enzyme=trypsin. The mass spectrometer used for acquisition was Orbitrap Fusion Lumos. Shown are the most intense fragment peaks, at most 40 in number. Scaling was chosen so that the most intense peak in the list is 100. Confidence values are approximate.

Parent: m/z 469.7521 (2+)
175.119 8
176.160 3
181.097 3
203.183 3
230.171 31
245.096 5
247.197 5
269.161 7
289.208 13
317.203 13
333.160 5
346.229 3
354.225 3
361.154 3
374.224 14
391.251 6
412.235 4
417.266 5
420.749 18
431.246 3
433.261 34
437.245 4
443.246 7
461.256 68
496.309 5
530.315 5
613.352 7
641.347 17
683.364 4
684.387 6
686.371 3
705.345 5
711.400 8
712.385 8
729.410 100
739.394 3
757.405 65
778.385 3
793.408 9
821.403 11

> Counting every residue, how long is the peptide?
It contains 7 residues.

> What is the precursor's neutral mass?
937.490 Da [(m/z − 1.00728) × 2].

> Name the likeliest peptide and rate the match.
[TMT6plex]-GSSM[Oxidation]GVR (confidence 0.85)

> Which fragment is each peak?
461.256 b3 | 433.261 a3 | 230.171 whole tag | 374.224 b2 | 175.119 y1 | 443.246 b3-H2O | 346.229 a2

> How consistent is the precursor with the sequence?
With a calculated m/z of 469.7500, the error comes to +4.5 ppm.

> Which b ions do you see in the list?
b2 and b3.

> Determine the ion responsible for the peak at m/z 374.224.
m/z 374.224, ion b2, the first 2 residues (GS), charge 1+.

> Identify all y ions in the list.
y1.